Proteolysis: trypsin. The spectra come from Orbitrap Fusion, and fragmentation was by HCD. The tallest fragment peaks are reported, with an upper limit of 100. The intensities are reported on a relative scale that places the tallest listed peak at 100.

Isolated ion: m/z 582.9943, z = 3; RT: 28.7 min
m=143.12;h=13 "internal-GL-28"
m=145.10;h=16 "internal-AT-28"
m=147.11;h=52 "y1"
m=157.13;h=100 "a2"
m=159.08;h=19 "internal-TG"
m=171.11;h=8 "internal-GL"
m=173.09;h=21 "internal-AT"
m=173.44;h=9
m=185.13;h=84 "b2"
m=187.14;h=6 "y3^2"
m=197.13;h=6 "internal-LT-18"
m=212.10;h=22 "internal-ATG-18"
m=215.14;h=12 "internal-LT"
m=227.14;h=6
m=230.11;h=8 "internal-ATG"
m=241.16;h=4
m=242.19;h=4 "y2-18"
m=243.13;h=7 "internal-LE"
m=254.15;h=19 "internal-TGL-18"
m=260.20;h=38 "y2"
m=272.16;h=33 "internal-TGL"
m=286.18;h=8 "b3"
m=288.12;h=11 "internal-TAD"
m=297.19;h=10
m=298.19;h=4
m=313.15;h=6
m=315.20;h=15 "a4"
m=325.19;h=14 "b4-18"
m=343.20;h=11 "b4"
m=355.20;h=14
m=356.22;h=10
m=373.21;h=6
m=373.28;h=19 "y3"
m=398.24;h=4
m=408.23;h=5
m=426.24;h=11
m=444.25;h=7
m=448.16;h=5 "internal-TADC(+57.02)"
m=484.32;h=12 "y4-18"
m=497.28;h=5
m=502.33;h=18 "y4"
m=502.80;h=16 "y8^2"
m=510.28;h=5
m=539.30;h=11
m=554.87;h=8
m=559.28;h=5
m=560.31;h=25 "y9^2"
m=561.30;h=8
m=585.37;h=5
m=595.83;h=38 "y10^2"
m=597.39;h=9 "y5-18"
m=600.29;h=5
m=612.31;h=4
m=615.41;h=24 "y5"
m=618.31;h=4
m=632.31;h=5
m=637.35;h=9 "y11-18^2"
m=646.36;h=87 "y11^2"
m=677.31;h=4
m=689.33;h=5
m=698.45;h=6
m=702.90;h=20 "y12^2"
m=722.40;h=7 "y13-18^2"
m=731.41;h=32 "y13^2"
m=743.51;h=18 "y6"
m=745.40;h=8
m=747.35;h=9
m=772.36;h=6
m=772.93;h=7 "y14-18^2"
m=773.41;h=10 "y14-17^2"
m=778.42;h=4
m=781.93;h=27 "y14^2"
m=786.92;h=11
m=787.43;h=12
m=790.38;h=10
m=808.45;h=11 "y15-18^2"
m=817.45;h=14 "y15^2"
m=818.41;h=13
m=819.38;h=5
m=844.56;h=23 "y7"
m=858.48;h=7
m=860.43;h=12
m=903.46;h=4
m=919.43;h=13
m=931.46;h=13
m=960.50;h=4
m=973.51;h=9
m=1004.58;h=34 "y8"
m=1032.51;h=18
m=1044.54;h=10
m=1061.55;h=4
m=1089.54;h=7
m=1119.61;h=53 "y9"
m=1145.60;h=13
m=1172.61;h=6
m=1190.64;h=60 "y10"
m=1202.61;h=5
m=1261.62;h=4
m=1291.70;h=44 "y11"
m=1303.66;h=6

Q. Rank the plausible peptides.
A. IATGLTADC(+57.02)TKLELLK
Probability correct: 99%
Close rivals: none found